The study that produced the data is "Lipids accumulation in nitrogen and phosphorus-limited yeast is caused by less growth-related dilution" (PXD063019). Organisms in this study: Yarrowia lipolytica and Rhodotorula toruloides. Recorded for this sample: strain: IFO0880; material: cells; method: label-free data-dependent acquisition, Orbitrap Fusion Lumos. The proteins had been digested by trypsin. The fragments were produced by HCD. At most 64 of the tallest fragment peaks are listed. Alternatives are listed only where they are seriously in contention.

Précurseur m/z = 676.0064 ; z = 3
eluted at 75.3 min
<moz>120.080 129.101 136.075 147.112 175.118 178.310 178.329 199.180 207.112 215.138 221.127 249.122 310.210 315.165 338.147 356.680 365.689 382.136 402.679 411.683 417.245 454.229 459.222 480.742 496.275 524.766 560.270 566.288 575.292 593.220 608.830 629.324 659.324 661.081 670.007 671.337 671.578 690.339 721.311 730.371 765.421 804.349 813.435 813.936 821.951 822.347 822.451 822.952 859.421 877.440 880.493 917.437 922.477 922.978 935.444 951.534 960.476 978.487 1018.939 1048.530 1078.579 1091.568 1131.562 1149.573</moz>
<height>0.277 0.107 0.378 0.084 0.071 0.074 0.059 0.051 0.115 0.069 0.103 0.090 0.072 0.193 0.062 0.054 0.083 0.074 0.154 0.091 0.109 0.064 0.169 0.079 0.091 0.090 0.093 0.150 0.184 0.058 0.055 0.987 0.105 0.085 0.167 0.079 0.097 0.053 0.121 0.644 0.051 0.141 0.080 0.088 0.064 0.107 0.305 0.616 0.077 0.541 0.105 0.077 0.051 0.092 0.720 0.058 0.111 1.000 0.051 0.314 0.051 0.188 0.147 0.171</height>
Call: KDGEQYTLITFTPDLER - near certain, 99%
Theoretical neutral mass: 2025.0055 Da
Error: -4.0 ppm
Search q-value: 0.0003
Precursor neutral mass: 2024.997 Da
Stretches of unproven order: K1-Y6, P13-D14, L15-E16
Assignments: 175.118 -> y1+ | 417.245 -> y3+ | 629.324 -> y5+ | 315.165 -> y5++ | 730.371 -> y6+ | 365.689 -> y6++ | 877.440 -> y7+ | 978.487 -> y8+ | 1091.568 -> y9+ | 721.311 -> b6+ | 411.683 -> b7++ | 935.444 -> b8+ | 1048.530 -> b9+ | 524.766 -> b9++ | 1149.573 -> b10+ | 575.292 -> b10++ | 356.680 -> y6-H2O++ | 859.421 -> y7-H2O+ | 960.476 -> y8-H2O+ | 480.742 -> y8-H2O++ | 804.349 -> b7-H2O+ | 402.679 -> b7-H2O++ | 917.437 -> b8-H2O+ | 459.222 -> b8-H2O++ | 1131.562 -> b10-H2O+ | 566.288 -> b10-H2O++ | 690.339 -> b12-H2O++ | 670.007 -> prec-H2O+++ | 215.138 -> internal TL | 221.127 -> internal TF-CO | 249.122 -> internal TF | 120.080 -> immonium F | 136.075 -> immonium Y